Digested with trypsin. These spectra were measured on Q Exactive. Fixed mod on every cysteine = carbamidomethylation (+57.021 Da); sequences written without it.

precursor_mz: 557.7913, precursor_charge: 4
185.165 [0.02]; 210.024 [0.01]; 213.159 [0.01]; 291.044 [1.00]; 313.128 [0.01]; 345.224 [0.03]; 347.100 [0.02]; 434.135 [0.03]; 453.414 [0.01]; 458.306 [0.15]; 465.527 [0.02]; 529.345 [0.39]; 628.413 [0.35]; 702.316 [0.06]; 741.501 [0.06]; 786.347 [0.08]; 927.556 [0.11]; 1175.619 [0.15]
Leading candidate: LVEAECPGVVSCADIVALVAR
Match probability: 90%
Other candidates: none
Modified residues: only the fixed ones
Precursor error: +0.9 ppm
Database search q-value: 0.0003
Observed mass: 2227.136 Da
Order not fixed by the main ion series: L1-V2, E3-C6, P7-C12, A13-D14, V19-R21
Fragment matches:
185.165 [0.02] a2; 210.024 [0.01] unknown; 213.159 [0.01] b2; 291.044 [1.00] unknown; 313.128 [0.01] unknown; 345.224 [0.03] y3; 347.100 [0.02] int CAD; 434.135 [0.03] int SCAD; 453.414 [0.01] unknown; 458.306 [0.15] y4; 465.527 [0.02] unknown; 529.345 [0.39] y5; 628.413 [0.35] y6; 702.316 [0.06] b6; 741.501 [0.06] y7; 786.347 [0.08] unknown; 927.556 [0.11] y9; 1175.619 [0.15] unknown